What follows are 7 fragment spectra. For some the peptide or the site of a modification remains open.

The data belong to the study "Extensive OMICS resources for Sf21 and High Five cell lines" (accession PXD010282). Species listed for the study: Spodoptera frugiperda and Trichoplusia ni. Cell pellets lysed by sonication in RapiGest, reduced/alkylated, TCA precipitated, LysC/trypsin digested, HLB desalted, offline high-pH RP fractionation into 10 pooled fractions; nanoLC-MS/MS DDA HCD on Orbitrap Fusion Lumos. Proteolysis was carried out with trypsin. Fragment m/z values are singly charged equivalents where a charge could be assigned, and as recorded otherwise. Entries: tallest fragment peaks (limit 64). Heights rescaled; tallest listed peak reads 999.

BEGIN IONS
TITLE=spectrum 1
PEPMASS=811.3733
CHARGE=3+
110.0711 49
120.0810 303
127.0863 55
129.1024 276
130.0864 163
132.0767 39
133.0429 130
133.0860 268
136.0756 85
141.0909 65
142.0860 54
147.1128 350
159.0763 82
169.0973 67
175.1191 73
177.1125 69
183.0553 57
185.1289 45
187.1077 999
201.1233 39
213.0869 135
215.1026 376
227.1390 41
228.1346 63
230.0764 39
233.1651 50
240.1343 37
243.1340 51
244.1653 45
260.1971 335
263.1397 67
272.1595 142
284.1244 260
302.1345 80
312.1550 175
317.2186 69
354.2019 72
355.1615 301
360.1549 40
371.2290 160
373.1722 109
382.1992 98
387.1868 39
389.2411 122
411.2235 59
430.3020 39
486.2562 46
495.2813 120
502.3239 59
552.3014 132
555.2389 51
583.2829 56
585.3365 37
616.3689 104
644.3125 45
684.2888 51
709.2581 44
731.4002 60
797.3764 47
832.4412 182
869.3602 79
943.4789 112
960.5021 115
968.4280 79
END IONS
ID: DVSALFPDVVNC[+57.0215]MQTDNLELK, carrying an aluminium ion in place of three protons (+23.958 Da) at an undetermined site
Est. probability: 90%
Close rivals: none
Fragment annotation: 120.0810 [immonium F]; 129.1024 [y1-H2O+]; 130.0864 [y1-NH3+]; 133.0429 [immonium C(cam)]; 147.1128 [y1+]; 159.0763 [int SA]; 185.1289 [int AL]; 187.1077 [a2+]; 215.1026 [b2+]; 228.1346 [int NL]; 230.0764 [int DN]; 243.1340 [int LE]; 260.1971 [y2+]; 272.1595 [int SAL]; 284.1244 [b3-H2O+]; 302.1345 [b3+]; 355.1615 [b4-H2O+]; 371.2290 [y3-H2O+]; 373.1722 [b4+]; 389.2411 [y3+]; 486.2562 [b5+]; 502.3239 [y4+]; 616.3689 [y5+]; 709.2581 [int PD[+23.9581]VVNC[+57.0215]]; 731.4002 [y6+]; 832.4412 [y7+]; 869.3602 [b8+]; 943.4789 [y8-NH3+]; 960.5021 [y8+]; 968.4280 [b9+]

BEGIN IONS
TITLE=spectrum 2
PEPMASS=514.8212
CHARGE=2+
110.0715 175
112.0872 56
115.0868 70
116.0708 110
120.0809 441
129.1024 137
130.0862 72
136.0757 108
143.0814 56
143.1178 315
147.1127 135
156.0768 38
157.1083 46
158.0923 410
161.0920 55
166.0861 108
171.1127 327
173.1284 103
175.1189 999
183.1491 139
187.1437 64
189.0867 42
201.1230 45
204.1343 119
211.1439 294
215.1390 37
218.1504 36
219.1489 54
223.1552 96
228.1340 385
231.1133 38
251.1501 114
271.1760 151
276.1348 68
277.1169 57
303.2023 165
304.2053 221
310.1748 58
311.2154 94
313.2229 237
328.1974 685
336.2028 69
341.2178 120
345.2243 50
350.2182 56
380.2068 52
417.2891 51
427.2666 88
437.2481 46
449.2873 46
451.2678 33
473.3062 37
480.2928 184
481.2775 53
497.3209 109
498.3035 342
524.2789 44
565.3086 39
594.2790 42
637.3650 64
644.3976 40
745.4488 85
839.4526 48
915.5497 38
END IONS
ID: LGITAIELAK
Est. probability: 85%
Close rivals: another sequence or form (15%)
Fragment annotation: 129.1024 [y1-H2O+]; 130.0862 [y1-NH3+]; 143.1178 [a2+]; 147.1127 [y1+]; 171.1127 [b2+]; 201.1230 [y2-NH3+]; 218.1504 [y2+]; 313.2229 [y3-H2O+]; 644.3976 [y6+]; 745.4488 [y7+]; 915.5497 [y9+]

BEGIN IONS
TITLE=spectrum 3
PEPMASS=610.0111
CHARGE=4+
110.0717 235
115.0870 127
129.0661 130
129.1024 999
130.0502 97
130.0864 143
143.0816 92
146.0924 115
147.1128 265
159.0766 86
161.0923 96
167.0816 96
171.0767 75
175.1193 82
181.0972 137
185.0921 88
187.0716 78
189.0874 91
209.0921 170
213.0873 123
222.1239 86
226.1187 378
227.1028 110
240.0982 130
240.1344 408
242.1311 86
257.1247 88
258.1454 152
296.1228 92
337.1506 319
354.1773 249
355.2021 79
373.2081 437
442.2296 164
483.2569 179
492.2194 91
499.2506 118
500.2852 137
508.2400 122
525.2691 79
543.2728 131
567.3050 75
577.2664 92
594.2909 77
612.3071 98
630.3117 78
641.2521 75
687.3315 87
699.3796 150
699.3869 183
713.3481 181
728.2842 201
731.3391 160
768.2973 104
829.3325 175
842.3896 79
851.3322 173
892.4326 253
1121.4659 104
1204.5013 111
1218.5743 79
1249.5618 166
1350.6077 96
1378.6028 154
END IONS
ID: KEPQQPQHEM[+15.9949]ETETSTS[+79.9663]PEK
Est. probability: 98%
Close rivals: none
Fragment annotation: 110.0717 [immonium H]; 129.1024 [y1-H2O+]; 130.0864 [y1-NH3+]; 147.1128 [y1+]; 240.1344 [b2-H2O+]; 242.1311 [b4++]; 258.1454 [b2+]; 354.1773 [int PQQ]; 373.2081 [y3+]; 442.2296 [y4-H3PO4+]; 483.2569 [b4+]; 492.2194 [int PQHE]; 543.2728 [y5-H3PO4+]; 594.2909 [b5-NH3+]; 630.3117 [y6-H3PO4+]; 641.2521 [y5+]; 728.2842 [y6+]; 768.2973 [int PQHEM[+15.9949]E]; 829.3325 [y7+]; 1249.5618 [b10+]; 1350.6077 [a11+]; 1378.6028 [b11+]

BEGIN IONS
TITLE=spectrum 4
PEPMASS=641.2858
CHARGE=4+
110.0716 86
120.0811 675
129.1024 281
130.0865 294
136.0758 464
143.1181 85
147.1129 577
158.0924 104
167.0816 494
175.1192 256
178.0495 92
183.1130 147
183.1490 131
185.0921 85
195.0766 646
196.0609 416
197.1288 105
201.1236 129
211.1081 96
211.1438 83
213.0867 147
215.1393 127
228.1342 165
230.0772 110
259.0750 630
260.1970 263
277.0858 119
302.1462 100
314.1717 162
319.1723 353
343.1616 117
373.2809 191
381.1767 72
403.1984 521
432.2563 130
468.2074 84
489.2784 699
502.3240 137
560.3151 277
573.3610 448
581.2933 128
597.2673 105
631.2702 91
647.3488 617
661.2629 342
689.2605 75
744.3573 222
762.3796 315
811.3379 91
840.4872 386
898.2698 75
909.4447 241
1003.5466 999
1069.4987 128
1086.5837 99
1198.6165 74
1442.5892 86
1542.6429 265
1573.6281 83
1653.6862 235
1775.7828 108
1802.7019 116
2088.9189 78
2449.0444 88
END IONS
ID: INDMNAQADALVSSGQFDSAGIGSR and a calcium ion in place of two protons (+37.947 Da), position not fixed by the fragments
Est. probability: 90%
Close rivals: none
Fragment annotation: 120.0811 [immonium F]; 158.0924 [y1-NH3+]; 175.1192 [y1+]; 211.1081 [b2-NH3+]; 228.1342 [b2+]; 302.1462 [y3-NH3+]; 319.1723 [y3+]; 343.1616 [b3+]; 432.2563 [y4+]; 489.2784 [y5+]; 560.3151 [y6+]; 647.3488 [y7+]; 744.3573 [y8-H2O+]; 762.3796 [y8+]; 909.4447 [y9+]; 1653.6862 [b16+]; 1775.7828 [y18+]; 2088.9189 [y21+]; 2449.0444 [y24+]

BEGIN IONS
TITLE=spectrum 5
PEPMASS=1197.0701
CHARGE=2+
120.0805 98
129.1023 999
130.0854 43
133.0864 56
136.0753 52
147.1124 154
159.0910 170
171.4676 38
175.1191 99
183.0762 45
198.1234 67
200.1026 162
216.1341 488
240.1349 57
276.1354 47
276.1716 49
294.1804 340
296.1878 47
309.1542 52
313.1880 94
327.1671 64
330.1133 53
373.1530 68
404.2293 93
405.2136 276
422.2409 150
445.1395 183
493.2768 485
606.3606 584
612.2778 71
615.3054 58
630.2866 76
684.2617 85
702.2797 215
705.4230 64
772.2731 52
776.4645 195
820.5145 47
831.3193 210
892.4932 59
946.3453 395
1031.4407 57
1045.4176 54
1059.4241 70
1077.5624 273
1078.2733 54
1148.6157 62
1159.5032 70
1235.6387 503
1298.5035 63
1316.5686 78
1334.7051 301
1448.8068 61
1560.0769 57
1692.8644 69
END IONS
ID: C[+39.9949]DVSKEEDIVSAWDAVLAQFK
Est. probability: 70%
Close rivals: another sequence or form (30%)
Fragment annotation: 120.0805 [immonium F]; 129.1023 [y1-H2O+]; 130.0854 [y1-NH3+]; 147.1124 [y1+]; 159.0910 [immonium W]; 198.1234 [int SK-H2O]; 200.1026 [int AQ]; 216.1341 [int SK]; 276.1354 [int QF]; 276.1716 [y2-H2O+]; 294.1804 [y2+]; 313.1880 [int LAQ]; 330.1133 [a3+]; 373.1530 [int AWD]; 404.2293 [y3-H2O+]; 405.2136 [y3-NH3+]; 422.2409 [y3+]; 445.1395 [b4+]; 493.2768 [y4+]; 606.3606 [y5+]; 684.2617 [b6-H2O+]; 702.2797 [b6+]; 705.4230 [y6+]; 776.4645 [y7+]; 831.3193 [b7+]; 946.3453 [b8+]; 1031.4407 [a9+]; 1059.4241 [b9+]; 1077.5624 [y9+]; 1148.6157 [y10+]; 1235.6387 [y11+]; 1316.5686 [b12+]; 1334.7051 [y12+]

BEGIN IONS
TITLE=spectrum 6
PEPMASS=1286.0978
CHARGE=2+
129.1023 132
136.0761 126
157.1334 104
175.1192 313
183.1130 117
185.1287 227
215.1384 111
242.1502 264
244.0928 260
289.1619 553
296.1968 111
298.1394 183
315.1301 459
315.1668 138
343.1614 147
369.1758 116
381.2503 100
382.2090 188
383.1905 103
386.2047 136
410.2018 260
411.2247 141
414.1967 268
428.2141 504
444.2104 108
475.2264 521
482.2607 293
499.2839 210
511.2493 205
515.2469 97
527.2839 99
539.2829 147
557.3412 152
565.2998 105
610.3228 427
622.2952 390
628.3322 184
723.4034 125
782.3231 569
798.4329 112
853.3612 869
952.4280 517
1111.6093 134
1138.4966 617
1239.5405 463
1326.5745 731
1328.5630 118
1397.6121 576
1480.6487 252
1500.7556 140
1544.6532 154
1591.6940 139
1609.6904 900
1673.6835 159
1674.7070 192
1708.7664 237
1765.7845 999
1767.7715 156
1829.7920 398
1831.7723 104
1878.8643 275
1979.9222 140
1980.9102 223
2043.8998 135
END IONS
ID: LAGADVTLGVEM[+15.9949]ASTGEVAC[+57.0215]FGENR as its M+1 isotope
Est. probability: 99%
Close rivals: none
Fragment annotation: 157.1334 [a2+]; 175.1192 [y1+]; 185.1287 [b2+]; 215.1384 [int TL]; 242.1502 [b3+]; 244.0928 [int EN]; 289.1619 [y2+]; 315.1301 [int AGAD]; 343.1614 [int GADV]; 410.2018 [b5-H2O+]; 428.2141 [b5+]; 475.2264 [y4+]; 499.2839 [a6+]; 527.2839 [b6+]; 610.3228 [b7-H2O+]; 622.2952 [y5+]; 628.3322 [b7+]; 723.4034 [b8-H2O+]; 782.3231 [y6+]; 798.4329 [b9+]; 853.3612 [y7+]; 952.4280 [y8+]; 1138.4966 [y10+]; 1239.5405 [y11+]; 1326.5745 [y12+]; 1397.6121 [y13+]; 1480.6487 [y14-CH4SO+]; 1544.6532 [y14+]; 1609.6904 [y15-CH4SO+]; 1673.6835 [y15+]; 1708.7664 [y16-CH4SO+]; 1765.7845 [y17-CH4SO+]; 1829.7920 [y17+]; 1878.8643 [y18-CH4SO+]; 1979.9222 [y19-CH4SO+]; 1980.9102 [y19-CH4SO+ M+1]; 2043.8998 [y19+]

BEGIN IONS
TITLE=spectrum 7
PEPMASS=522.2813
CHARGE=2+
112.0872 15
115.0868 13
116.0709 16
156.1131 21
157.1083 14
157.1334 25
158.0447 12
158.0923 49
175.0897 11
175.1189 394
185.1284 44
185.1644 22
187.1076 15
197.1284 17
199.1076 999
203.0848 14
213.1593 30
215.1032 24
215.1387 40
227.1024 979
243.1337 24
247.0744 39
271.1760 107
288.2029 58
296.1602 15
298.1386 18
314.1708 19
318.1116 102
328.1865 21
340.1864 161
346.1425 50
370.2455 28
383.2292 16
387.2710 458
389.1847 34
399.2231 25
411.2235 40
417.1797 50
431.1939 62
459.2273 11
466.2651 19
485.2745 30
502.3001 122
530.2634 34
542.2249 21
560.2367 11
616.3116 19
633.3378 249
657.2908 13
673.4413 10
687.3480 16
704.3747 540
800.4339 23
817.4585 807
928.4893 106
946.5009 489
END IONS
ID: PELAMDVLR
Est. probability: 99%
Close rivals: none
Fragment annotation: 112.0872 [immonium R-NH3]; 157.1083 [y1-H2O+]; 157.1334 [int LA-CO]; 158.0923 [y1-NH3+]; 175.0897 [int AM-CO]; 175.1189 [y1+]; 185.1284 [int LA]; 185.1644 [int VL-CO]; 187.1076 [int DV-CO]; 199.1076 [a2+]; 203.0848 [int AM]; 213.1593 [int VL]; 215.1032 [int DV]; 215.1387 [int EL-CO]; 227.1024 [b2+]; 243.1337 [int EL]; 247.0744 [int MD]; 271.1760 [y2-NH3+]; 288.2029 [y2+]; 296.1602 [int ELA-H2O]; 314.1708 [int ELA]; 318.1116 [int AMD]; 328.1865 [int DVL]; 340.1864 [b3+]; 346.1425 [int MDV]; 370.2455 [y3-NH3+]; 383.2292 [a4+]; 387.2710 [y3+]; 411.2235 [b4+]; 417.1797 [int AMDV]; 431.1939 [int LAMD]; 459.2273 [int MDVL]; 485.2745 [y4-NH3+]; 502.3001 [y4+]; 616.3116 [y5-NH3+]; 633.3378 [y5+]; 657.2908 [b6+]; 687.3480 [y6-NH3+]; 704.3747 [y6+]; 800.4339 [y7-NH3+]; 817.4585 [y7+]; 928.4893 [y8-H2O+]; 946.5009 [y8+]